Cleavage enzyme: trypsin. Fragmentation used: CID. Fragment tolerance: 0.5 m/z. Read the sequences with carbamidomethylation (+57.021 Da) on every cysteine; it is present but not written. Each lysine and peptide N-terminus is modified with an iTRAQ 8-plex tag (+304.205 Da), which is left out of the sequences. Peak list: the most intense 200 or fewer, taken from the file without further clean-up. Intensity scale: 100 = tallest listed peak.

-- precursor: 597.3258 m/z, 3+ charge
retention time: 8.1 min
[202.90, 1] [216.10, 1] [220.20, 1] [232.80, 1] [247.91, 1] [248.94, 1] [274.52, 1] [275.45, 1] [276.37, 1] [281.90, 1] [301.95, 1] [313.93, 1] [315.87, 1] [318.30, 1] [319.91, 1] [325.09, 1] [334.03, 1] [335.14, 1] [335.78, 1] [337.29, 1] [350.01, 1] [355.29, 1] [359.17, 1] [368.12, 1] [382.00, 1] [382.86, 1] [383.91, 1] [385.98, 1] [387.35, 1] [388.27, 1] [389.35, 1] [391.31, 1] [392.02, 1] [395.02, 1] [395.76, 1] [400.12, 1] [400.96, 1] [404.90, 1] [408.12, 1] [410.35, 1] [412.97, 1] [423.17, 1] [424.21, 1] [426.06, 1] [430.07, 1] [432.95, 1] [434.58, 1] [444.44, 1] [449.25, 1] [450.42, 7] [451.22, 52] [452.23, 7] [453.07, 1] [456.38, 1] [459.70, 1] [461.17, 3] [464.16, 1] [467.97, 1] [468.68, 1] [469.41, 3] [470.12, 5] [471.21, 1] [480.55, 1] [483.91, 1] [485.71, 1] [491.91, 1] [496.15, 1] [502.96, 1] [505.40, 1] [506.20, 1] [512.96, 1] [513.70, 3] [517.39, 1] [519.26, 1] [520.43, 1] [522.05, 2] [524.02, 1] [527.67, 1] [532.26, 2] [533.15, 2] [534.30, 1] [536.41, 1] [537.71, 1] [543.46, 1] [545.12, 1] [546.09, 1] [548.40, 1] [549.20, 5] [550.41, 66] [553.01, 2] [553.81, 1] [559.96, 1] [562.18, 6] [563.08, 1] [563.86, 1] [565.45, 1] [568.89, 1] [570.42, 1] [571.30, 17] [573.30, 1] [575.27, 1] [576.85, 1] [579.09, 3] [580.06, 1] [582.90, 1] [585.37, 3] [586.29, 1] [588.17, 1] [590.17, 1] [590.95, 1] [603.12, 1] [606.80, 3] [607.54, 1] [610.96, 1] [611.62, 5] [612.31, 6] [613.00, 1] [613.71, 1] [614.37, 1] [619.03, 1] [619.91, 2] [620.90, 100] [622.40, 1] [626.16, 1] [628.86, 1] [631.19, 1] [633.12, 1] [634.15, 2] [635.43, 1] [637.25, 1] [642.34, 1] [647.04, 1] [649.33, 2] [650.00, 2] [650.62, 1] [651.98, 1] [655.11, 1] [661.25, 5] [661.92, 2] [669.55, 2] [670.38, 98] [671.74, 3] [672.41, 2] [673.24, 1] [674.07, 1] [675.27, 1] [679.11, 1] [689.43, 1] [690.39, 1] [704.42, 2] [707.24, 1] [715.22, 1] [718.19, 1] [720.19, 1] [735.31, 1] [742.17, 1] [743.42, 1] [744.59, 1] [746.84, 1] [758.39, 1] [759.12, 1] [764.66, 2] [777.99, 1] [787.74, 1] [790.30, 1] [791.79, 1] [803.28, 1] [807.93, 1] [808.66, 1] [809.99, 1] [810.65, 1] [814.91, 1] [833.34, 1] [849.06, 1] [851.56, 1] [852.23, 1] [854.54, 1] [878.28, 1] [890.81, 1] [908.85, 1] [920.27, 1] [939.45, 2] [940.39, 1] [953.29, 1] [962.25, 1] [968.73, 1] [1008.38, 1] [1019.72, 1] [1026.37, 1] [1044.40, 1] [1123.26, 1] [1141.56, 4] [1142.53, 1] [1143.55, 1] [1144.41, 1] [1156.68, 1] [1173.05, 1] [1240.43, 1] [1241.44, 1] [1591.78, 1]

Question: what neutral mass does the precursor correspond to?
1788.956 Da [(m/z − 1.00728) × 3].

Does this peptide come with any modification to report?
No, none to report.

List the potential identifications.
- SNGSGTMSDVVK | 0.99

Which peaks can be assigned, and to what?
451.22 [y1] | 452.23 [y1 isotope] | 461.17 [b7-H2O 2+] | 470.12 [b7 2+] | 513.70 [b8 2+] | 550.41 [y2] | 571.30 [b9 2+ or y8 2+] | 620.90 [b10 2+] | 661.25 [b11-H2O 2+] | 670.38 [b11 2+] | 1141.56 [b9] | 1142.53 [b9 isotope]

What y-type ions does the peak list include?
y1 and y2.

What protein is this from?
Cerevisin (PRB1, P09232), residues 386 to 397.

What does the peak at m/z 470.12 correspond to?
The annotation at m/z 470.12 is b7 2+, which stands for the first 7 residues (SNGSGTM), charge 2+.

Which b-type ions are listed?
b7, b8, b9, b10 and b11.